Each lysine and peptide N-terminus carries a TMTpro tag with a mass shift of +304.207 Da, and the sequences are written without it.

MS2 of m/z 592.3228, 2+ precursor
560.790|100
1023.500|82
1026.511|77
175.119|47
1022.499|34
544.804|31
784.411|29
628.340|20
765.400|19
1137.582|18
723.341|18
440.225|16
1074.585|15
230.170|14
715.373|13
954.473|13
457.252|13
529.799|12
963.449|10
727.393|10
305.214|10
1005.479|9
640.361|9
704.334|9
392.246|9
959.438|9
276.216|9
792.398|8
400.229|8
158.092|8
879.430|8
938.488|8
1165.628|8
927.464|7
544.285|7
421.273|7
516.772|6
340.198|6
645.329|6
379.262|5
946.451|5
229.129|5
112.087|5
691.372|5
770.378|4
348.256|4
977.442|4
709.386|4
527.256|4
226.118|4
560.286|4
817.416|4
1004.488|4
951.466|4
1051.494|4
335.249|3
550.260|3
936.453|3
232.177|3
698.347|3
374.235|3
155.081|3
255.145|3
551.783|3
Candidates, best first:
  SFTSGPGAR (almost certain, 99%)
Modifications: only the fixed ones; Molecular formula: C45[13C]7H83N13[15N]2O16; Monoisotopic mass: 1182.6318 Da; Explained intensity: 25%; Bond coverage: 7 of 8; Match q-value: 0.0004; Measured neutral mass: 1182.631 Da; Residues whose order the peaks leave open: P6-G7
Peaks accounted for:
175.119	y(1)
400.229	y(4)
457.252	y(5)
229.129	y(5)^2
544.285	y(6)
645.329	y(7)
792.398	y(8)
392.246	b(1)
640.361	b(3)
727.393	b(4)
784.411	b(5)
938.488	b(7)
158.092	y(1)-NH3
440.225	y(5)-NH3
527.256	y(6)-NH3
709.386	b(4)-H2O
226.118	int(PGA)
112.087	imm R-NH3
305.214	cleaved tag

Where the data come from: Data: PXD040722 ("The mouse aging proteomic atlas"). The sample derives from Mus musculus. Recorded for this sample: strain: C57BL/6J; genotype: wild type; mixed in run: ages 6, 15, 24 and 30 months. The digest was prepared with trypsin. Instrument: Orbitrap Fusion Lumos.